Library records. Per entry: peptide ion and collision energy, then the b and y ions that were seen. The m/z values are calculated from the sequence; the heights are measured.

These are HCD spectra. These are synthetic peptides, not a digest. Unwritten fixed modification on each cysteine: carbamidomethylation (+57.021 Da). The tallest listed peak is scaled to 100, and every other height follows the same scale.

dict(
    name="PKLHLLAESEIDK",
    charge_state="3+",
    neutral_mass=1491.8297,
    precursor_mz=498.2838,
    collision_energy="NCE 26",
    peaks={147.113: (11, "y1+"), 226.155: (3, "b2+"), 262.140: (13, "y2+"), 295.195: (56, "b5++"), 351.737: (100, "b6++"), 375.224: (4, "y3+"), 387.255: (31, "b7++"), 451.777: (19, "b8++"), 476.298: (16, "b4+"), 495.293: (3, "b9++"), 504.266: (2, "y4+"), 509.277: (4, "y9++"), 559.814: (12, "b10++"), 577.806: (4, "y10++"), 589.382: (21, "b5+"), 591.298: (27, "y5+"), 616.356: (3, "b11++"), 634.348: (24, "y11++"), 673.869: (9, "b12++"), 698.396: (27, "y12++"), 702.466: (3, "b6+"), 720.341: (32, "y6+"), 791.378: (100, "y7+"), 904.462: (40, "y8+"), 1017.546: (8, "y9+"), 1118.620: (4, "b10+")}
)

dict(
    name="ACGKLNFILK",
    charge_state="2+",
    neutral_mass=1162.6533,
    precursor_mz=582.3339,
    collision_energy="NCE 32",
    peaks={147.113: (100, "y1+"), 232.075: (39, "b2+"), 260.197: (79, "y2+"), 289.096: (6, "b3+"), 373.281: (9, "y3+"), 396.197: (11, "b7++"), 417.191: (7, "b4+"), 438.289: (6, "y7++"), 452.739: (4, "b8++"), 466.800: (22, "y8++"), 520.349: (11, "y4+"), 530.276: (18, "b5+"), 546.815: (77, "y9++"), 634.392: (23, "y5+"), 644.318: (16, "b6+"), 747.476: (50, "y6+"), 791.387: (62, "b7+"), 875.571: (10, "y7+"), 904.471: (42, "b8+"), 932.593: (88, "y8+"), 1017.555: (12, "b9+")}
)

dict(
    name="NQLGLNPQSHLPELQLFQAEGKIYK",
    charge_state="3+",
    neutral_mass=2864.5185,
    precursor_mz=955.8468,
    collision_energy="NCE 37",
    peaks={147.113: (9, "y1+"), 243.109: (100, "b2+"), 310.176: (21, "y2+"), 356.193: (31, "b3+"), 413.214: (16, "b4+"), 423.260: (12, "y3+"), 545.275: (6, "b10++"), 551.355: (7, "y4+"), 608.377: (21, "y5+"), 737.419: (12, "y6+"), 808.456: (18, "y7+"), 936.515: (10, "y8+"), 1083.583: (18, "y9+"), 1196.667: (9, "y10+"), 1202.628: (6, "b11+"), 1324.726: (6, "y11+"), 1428.723: (4, "b13+"), 1663.905: (27, "y14+")}
)

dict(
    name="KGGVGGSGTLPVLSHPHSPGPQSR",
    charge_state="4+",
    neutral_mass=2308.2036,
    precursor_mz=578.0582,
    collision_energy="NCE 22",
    peaks={186.124: (1, "b2+"), 244.135: (1, "y4++"), 321.172: (5, "y6++"), 342.214: (1, "b4+"), 351.182: (8, "b9++"), 364.688: (2, "y7++"), 367.185: (1, "y10+++"), 396.195: (1, "y11+++"), 407.725: (7, "b10++"), 433.890: (1, "y12+++"), 456.251: (5, "b11++"), 456.257: (5, "b6+"), 481.744: (4, "y9++"), 487.262: (1, "y4+"), 499.264: (100, "y14+++"), 505.785: (2, "b12++"), 536.958: (7, "y15+++"), 543.289: (1, "b7+"), 544.284: (1, "y5+"), 550.273: (3, "y10++"), 556.965: (4, "b18+++"), 593.789: (7, "y11++"), 600.310: (2, "b8+"), 605.843: (1, "b14++"), 641.337: (3, "y6+"), 650.331: (10, "y12++"), 656.673: (1, "y20+++"), 674.373: (1, "b15++"), 683.361: (12, "b22+++"), 699.865: (8, "y13++"), 701.358: (27, "b9+"), 727.710: (1, "y23+++"), 728.369: (1, "y7+"), 748.392: (100, "y14++"), 791.428: (1, "b17++"), 804.934: (2, "y15++"), 814.442: (25, "b10+"), 834.944: (2, "b18++"), 855.458: (1, "y16++"), 962.480: (1, "y9+"), 1010.563: (1, "b12+")}
)

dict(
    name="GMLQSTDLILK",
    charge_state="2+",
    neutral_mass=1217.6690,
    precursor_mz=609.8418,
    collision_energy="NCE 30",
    peaks={147.113: (10, "y1+"), 189.069: (38, "b2+"), 260.197: (15, "y2+"), 302.153: (17, "b3+"), 373.281: (7, "y3+"), 430.212: (2, "b4+"), 459.269: (6, "y8++"), 486.365: (7, "y4+"), 515.811: (8, "y9++"), 601.392: (6, "y5+"), 702.440: (17, "y6+"), 789.472: (100, "y7+"), 917.530: (46, "y8+"), 1030.614: (25, "y9+")}
)

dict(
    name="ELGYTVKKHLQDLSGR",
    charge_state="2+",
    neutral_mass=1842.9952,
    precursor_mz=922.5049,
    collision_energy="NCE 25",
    peaks={175.119: (8, "y1+"), 232.140: (7, "y2+"), 243.134: (2, "b2+"), 300.155: (7, "b3+"), 319.172: (11, "y3+"), 432.257: (74, "y4+"), 463.219: (6, "b4+"), 547.283: (12, "y5+"), 564.266: (12, "b5+"), 591.341: (13, "y10++"), 640.875: (8, "y11++"), 663.335: (12, "b6+"), 675.342: (17, "y6+"), 691.399: (17, "y12++"), 772.931: (7, "y13++"), 788.426: (28, "y7+"), 791.430: (6, "b7+"), 801.442: (35, "y14++"), 857.984: (26, "y15++"), 919.525: (46, "b8+"), 925.485: (100, "y8+"), 1053.580: (59, "y9+"), 1169.668: (8, "b10+"), 1181.675: (35, "y10+"), 1280.743: (9, "y11+"), 1297.726: (3, "b11+"), 1381.791: (12, "y12+"), 1412.753: (19, "b12+")}
)

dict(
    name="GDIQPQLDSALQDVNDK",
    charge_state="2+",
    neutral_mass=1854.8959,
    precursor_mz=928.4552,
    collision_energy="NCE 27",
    peaks={147.113: (2, "y1+"), 173.056: (1, "b2+"), 262.140: (3, "y2+"), 286.140: (36, "b3+"), 376.183: (12, "y3+"), 414.198: (13, "b4+"), 475.251: (7, "y4+"), 511.251: (3, "b5+"), 590.278: (11, "y5+"), 639.310: (3, "b6+"), 673.333: (1, "y12++"), 718.337: (10, "y6+"), 721.860: (100, "y13++"), 752.394: (5, "b7+"), 785.889: (4, "y14++"), 831.421: (9, "y7+"), 842.431: (1, "y15++"), 867.421: (1, "b8+"), 899.945: (1, "y16++"), 902.458: (5, "y8+"), 954.453: (1, "b9+"), 989.490: (12, "y9+"), 1025.490: (1, "b10+"), 1104.517: (18, "y10+"), 1138.574: (1, "b11+"), 1217.601: (13, "y11+"), 1266.632: (1, "b12+"), 1345.659: (3, "y12+"), 1381.659: (1, "b13+"), 1442.712: (74, "y13+"), 1480.728: (1, "b14+"), 1570.771: (1, "y14+"), 1709.798: (1, "b16+")}
)

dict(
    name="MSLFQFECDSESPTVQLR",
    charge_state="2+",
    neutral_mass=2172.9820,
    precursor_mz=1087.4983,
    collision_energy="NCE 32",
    peaks={175.119: (38, "y1+"), 219.080: (30, "b2+"), 288.203: (28, "y2+"), 332.164: (55, "b3+"), 416.262: (61, "y3+"), 479.232: (22, "b4+"), 515.330: (18, "y4+"), 607.291: (12, "b5+"), 713.430: (100, "y6+"), 800.462: (97, "y7+"), 929.505: (24, "y8+"), 1016.537: (79, "y9+"), 1131.564: (43, "y10+"), 1291.595: (94, "y11+"), 1420.637: (78, "y12+"), 1567.706: (89, "y13+")}
)

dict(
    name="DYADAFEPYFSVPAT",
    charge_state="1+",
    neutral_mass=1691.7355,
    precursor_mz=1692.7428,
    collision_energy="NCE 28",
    peaks={288.155: (12, "y3+"), 350.135: (5, "b3+"), 465.162: (11, "b4+"), 536.199: (22, "b5+"), 683.267: (33, "b6+"), 812.310: (100, "b7+"), 881.440: (43, "y8+"), 909.362: (8, "b8+"), 1072.426: (26, "b9+"), 1219.494: (51, "b10+"), 1306.526: (18, "b11+"), 1405.595: (25, "b12+")}
)